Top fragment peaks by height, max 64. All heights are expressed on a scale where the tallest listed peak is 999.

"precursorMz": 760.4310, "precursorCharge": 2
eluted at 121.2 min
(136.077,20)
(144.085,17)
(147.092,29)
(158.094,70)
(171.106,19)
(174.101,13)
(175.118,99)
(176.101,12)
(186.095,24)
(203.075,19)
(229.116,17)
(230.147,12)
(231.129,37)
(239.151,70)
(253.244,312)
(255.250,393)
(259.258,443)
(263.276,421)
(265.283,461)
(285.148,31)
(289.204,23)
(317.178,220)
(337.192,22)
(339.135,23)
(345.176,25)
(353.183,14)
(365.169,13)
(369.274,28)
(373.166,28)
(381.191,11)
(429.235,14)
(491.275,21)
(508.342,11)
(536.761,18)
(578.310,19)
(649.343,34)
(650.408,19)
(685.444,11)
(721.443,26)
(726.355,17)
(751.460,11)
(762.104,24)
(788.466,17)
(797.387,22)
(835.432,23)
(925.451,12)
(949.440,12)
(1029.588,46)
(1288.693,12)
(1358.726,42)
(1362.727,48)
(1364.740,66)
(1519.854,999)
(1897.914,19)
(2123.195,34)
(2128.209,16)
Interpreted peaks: 175.118 -> y1 +R, 685.444 -> y6, 1029.588 -> y9 +SAW, 491.275 -> b2 +(tmtpro)-AD, 578.310 -> b3 +S, 649.343 -> b4 +A, 835.432 -> b5 +W, 158.094 -> y1-NH3, 1519.854 -> parent
Best hit: (tmtpro)-ADSAWNAVLLR
Estimated confidence: 90%
Formula: C62[13C]7H111N17[15N]2O19; Precursor error: -0.3 ppm; Explained intensity: 29%; Backbone bonds with an ion: 5 of 10; Precursor neutral mass: 1518.847 Da

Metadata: The biological material was derived from Cricetulus griseus. Protein cleavage by trypsin. Instrument | timsTOF Pro.